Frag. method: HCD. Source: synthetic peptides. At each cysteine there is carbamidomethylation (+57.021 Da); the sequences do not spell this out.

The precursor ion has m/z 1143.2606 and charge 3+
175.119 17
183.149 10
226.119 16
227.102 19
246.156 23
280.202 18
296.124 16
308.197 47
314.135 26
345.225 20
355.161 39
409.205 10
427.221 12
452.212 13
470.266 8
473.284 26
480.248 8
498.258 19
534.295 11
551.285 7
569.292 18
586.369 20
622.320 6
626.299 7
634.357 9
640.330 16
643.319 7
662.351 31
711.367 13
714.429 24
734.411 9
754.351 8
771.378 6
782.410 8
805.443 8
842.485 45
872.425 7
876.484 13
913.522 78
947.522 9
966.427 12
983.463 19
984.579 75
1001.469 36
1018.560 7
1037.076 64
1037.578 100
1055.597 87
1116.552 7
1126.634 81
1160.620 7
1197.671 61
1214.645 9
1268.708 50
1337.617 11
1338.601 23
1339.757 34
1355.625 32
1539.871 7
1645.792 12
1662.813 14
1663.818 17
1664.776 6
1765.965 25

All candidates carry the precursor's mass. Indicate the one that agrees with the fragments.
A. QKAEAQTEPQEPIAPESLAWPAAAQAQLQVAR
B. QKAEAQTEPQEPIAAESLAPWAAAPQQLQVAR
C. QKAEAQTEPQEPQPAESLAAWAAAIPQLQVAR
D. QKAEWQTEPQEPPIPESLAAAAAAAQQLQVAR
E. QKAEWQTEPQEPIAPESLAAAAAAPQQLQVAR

Select D (QKAEWQTEPQEPPIPESLAAAAAAAQQLQVAR). Matches among the b and y ions: 11 for A, 10 for B, 8 for C, 22 for D and 14 for E.

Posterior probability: 0.99
Interpreted peaks: y1 175.12, y2 246.16, y3 345.23, y4 473.28, y5 586.37, y6 714.43, y7 842.49, y8 913.52, y10 1055.60, y11 1126.63, y12 1197.67, y13 1268.71, y14 1339.76, y16 1539.87, y18 1765.97, y21^2+ 1037.08, b5 643.32, b6 771.38, b7 872.43, b8 1001.47, b11 1355.63, b14 1662.81, b5-17 626.30, b6-17 754.35, b8-18 983.46, b11-18 1337.62, b11-17 1338.60, b14-17 1645.79, int(PQ) 226.12, int(EP) 227.10, int(PES-18) 296.12, int(PPI) 308.20, int(PES) 314.14, int(EPQ) 355.16, int(IPES) 427.22, int(PQEP) 452.21, int(PESLA) 498.26, int(PPIPE) 534.30, int(PESLAA) 569.29, int(PQEPPI) 662.35, y21^2+ iso1 1037.58, b14 iso1 1663.82